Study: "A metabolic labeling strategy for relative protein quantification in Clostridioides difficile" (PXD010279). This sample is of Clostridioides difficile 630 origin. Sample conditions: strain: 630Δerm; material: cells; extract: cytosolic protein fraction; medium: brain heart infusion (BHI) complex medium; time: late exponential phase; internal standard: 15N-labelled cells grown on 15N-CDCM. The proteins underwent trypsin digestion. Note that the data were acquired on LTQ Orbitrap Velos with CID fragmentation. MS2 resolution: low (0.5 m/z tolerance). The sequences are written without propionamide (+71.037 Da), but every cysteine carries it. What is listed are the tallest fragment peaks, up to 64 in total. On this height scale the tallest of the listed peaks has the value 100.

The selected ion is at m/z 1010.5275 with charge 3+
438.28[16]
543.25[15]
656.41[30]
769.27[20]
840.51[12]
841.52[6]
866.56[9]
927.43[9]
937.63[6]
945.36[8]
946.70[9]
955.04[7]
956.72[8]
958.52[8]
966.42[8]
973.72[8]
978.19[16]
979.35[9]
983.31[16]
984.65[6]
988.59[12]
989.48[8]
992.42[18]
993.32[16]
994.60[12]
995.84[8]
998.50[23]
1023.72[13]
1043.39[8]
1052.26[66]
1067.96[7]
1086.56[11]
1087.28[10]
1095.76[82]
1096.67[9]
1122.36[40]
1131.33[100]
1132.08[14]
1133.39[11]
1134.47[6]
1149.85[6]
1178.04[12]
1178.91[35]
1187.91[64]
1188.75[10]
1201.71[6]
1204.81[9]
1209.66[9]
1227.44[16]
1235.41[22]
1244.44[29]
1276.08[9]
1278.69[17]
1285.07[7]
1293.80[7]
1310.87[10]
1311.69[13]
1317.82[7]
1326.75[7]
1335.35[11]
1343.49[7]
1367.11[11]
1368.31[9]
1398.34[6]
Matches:
1. [Gln->pyro-Glu]-QTGCVLLASGSVQEVADIAPVAHLAAIEGR (probable, 90%)
PTMs: cyclisation to pyroglutamate on the N-terminus; Formula: C131H217N37O43S; Calculated mass: 3028.5652 Da; Mass error: -1.5 ppm; Bonds covered: 13 of 29; Protein: Pyruvate:ferredoxin oxidoreductase (pfo, Q183B6); Taxon: Clostridioides difficile; Measured neutral mass: 3028.561 Da
Marked peaks:
438.28[16] <none>
543.25[15] <b5>
656.41[30] <b6>
769.27[20] <b7>
840.51[12] <b8>
841.52[6] <b8+i>
866.56[9] <y8 or y17²⁺>
927.43[9] <b9>
937.63[6] <y9>
945.36[8] <none>
946.70[9] <none>
955.04[7] <none>
956.72[8] <none>
958.52[8] <none>
966.42[8] <b10-H2O>
973.72[8] <y29³⁺>
978.19[16] <none>
979.35[9] <none>
983.31[16] <none>
984.65[6] <b10>
988.59[12] <b20-H2O²⁺>
989.48[8] <none>
992.42[18] <none>
993.32[16] <none>
994.60[12] <none>
995.84[8] <none>
998.50[23] <none>
1023.72[13] <y20²⁺>
1043.39[8] <none>
1052.26[66] <y21²⁺>
1067.96[7] <none>
1086.56[11] <none>
1087.28[10] <none>
1095.76[82] <y22²⁺>
1096.67[9] <none>
1122.36[40] <y23-H2O²⁺>
1131.33[100] <y23²⁺>
1132.08[14] <none>
1133.39[11] <none>
1134.47[6] <none>
1149.85[6] <none>
1178.04[12] <none>
1178.91[35] <y24-H2O²⁺>
1187.91[64] <y24²⁺>
1188.75[10] <none>
1201.71[6] <none>
1204.81[9] <y12>
1209.66[9] <none>
1227.44[16] <none>
1235.41[22] <none>
1244.44[29] <y25²⁺>
1276.08[9] <none>
1278.69[17] <b26²⁺>
1285.07[7] <none>
1293.80[7] <y26²⁺>
1310.87[10] <none>
1311.69[13] <none>
1317.82[7] <y13>
1326.75[7] <none>
1335.35[11] <b27²⁺>
1343.49[7] <none>
1367.11[11] <none>
1368.31[9] <none>
1398.34[6] <none>